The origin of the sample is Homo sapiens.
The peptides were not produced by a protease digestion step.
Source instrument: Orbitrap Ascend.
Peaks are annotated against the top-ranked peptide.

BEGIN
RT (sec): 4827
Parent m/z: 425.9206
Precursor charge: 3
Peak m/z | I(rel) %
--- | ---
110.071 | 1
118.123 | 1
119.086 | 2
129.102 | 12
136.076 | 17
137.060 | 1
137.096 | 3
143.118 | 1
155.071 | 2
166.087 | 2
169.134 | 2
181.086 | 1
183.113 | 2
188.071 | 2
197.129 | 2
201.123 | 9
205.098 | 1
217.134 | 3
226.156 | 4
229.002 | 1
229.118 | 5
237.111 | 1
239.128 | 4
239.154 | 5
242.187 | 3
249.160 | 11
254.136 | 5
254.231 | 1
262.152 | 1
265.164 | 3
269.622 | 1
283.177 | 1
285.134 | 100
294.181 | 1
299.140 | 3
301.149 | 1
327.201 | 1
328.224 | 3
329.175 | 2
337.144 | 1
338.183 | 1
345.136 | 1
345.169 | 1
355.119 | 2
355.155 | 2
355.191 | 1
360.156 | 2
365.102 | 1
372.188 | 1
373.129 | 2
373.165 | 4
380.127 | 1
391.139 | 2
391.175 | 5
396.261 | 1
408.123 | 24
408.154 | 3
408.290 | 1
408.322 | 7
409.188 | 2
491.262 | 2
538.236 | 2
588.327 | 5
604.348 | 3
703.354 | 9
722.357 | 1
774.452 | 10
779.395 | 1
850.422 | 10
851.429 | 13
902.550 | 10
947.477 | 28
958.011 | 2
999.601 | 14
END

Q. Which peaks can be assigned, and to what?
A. 205.098: y1; 491.262: y4; 604.348: y5; 774.452: y7; 902.550: y8; 999.601: y9; 249.160: a2; 136.076: Imm-Y

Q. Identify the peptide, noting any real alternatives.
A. {"YIPKGILKTGW": "99%"}

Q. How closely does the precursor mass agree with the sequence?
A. Theoretical m/z 425.9202; mass error +1.0 ppm.